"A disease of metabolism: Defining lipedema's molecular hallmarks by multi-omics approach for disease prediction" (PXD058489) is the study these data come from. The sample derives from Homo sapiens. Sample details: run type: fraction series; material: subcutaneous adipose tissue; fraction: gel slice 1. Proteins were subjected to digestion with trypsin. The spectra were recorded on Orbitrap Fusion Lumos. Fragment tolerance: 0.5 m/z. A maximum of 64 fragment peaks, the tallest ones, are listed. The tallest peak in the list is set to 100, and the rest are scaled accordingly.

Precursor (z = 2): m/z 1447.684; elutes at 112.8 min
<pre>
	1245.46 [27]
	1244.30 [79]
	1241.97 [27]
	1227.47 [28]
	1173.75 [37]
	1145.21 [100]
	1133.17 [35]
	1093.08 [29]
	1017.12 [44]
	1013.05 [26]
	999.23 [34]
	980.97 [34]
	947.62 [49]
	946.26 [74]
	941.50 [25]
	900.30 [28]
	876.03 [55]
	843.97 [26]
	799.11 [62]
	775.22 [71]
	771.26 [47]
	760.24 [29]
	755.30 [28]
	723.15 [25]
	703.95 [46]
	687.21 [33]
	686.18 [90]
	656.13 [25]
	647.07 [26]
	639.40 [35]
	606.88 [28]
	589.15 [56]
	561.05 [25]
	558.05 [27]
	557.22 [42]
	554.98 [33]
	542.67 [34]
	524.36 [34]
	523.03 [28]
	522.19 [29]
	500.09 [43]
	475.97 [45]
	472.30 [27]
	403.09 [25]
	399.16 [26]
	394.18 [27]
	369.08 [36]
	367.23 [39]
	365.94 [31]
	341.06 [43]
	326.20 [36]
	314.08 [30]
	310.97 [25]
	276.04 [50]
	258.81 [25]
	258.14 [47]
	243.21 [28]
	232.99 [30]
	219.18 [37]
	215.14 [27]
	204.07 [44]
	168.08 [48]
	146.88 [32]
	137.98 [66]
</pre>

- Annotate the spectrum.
  146.88: y1; 276.04: y2; 475.97: y4; 589.15: y5; 703.95: y6; 775.22: y7; 1133.17: y11; 258.14: b2; 500.09: b4; 557.22: b5; 686.18: b6; 799.11: b7; 946.26: b8; 1017.12: b9; 1145.21: b10; 258.81: y2-NH3; 999.23: b9-H2O; 1227.47: b11-NH3; 687.21: b6 iso1

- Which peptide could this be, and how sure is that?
  KEELGELFAQVPSM(ox)GEEGGDADLSIEK (98%)

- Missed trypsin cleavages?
  Uncut after K1; total 1.

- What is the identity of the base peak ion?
  Peak m/z 1145.21 -> b10: the first 10 residues (KEELGELFAQ), charge 1+.

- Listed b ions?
  b2, b4, b5, b6, b7, b8, b9 and b10.